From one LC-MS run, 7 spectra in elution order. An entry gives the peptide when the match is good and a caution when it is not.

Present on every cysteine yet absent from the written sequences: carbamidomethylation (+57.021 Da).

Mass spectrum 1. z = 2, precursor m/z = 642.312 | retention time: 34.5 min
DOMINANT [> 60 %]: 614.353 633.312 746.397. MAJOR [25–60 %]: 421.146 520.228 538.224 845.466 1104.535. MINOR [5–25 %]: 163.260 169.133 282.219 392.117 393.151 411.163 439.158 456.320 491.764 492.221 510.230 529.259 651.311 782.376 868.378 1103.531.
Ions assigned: none
Likeliest peptide: unidentified

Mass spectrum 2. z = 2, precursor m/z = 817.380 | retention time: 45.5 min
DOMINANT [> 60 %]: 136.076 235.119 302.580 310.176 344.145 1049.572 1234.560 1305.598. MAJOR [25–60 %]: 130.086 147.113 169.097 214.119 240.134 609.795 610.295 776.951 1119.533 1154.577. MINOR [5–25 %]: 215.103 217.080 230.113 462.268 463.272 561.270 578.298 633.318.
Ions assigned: none
Likeliest peptide: unassigned

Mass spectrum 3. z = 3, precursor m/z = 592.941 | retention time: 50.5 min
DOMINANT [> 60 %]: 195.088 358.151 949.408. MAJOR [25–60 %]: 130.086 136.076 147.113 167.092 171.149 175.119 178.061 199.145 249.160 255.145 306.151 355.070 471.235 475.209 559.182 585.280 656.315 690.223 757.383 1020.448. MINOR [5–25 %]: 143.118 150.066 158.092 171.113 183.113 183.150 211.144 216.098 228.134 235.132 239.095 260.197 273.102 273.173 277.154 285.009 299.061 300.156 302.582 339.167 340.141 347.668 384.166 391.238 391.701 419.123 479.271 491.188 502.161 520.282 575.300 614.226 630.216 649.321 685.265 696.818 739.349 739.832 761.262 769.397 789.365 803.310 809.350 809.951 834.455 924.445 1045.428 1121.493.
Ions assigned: none
Likeliest peptide: not identified

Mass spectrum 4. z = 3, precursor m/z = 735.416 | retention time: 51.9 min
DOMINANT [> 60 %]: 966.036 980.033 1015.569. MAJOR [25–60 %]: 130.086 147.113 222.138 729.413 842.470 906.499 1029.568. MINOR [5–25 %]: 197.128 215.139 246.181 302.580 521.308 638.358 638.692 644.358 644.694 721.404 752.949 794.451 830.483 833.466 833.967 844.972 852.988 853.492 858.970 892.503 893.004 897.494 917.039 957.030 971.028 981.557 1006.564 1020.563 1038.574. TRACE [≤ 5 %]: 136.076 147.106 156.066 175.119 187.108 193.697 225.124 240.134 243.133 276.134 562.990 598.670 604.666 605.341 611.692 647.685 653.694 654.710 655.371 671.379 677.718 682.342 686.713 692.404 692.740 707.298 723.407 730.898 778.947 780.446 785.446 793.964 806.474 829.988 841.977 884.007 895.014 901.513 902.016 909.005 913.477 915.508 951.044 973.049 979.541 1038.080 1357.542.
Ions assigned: none
Likeliest peptide: no confident match

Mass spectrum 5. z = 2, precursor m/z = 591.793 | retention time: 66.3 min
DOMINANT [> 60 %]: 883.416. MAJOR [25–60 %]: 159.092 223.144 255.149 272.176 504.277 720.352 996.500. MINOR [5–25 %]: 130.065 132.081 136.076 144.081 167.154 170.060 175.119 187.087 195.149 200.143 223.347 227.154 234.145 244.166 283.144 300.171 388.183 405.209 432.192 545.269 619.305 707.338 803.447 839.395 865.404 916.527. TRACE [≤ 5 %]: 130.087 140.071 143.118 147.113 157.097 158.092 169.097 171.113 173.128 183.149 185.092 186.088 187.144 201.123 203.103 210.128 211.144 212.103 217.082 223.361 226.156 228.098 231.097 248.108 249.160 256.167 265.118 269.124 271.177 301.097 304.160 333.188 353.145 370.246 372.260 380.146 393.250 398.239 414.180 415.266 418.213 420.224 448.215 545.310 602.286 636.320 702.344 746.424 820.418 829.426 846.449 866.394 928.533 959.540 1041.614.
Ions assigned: none
Likeliest peptide: none found

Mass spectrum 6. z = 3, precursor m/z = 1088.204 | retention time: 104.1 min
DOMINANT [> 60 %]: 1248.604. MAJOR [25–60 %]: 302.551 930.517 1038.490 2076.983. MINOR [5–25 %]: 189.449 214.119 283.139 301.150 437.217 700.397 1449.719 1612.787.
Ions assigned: 700.397 y7 | 1248.604 y11 | 1038.490 y18++ | 214.119 b2 | 301.150 b3 | 283.139 b3-H2O
Likeliest peptide: VNSLTSIETELPFGYYSLPYCQPDGGVKK
Conf.: about even

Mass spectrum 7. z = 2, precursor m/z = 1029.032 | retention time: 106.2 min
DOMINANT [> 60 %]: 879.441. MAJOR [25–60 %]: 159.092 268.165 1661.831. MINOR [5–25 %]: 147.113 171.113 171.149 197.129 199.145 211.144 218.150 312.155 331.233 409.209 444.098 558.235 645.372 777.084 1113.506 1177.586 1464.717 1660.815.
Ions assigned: 147.113 y1 | 218.150 y2 | 331.233 y3 | 645.372 y5 | 1177.586 y9 | 1660.815 y14 | 879.441 y15++ | 199.145 b2 | 171.149 a2 | 197.129 internal PV | 312.155 internal PVD | 409.209 internal PPVD | 159.092 Imm-W | 1661.831 y14 iso1
Likeliest peptide: VVTPPVDATTNWMWQLAK
Conf.: almost certain
PTMs: none
Matched intensity: 71%

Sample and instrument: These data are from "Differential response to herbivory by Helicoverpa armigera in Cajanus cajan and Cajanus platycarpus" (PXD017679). The sample material stems from Cajanus cajan. Sample conditions: material: leaf. Cleaved with trypsin. These spectra were measured on Q Exactive HF.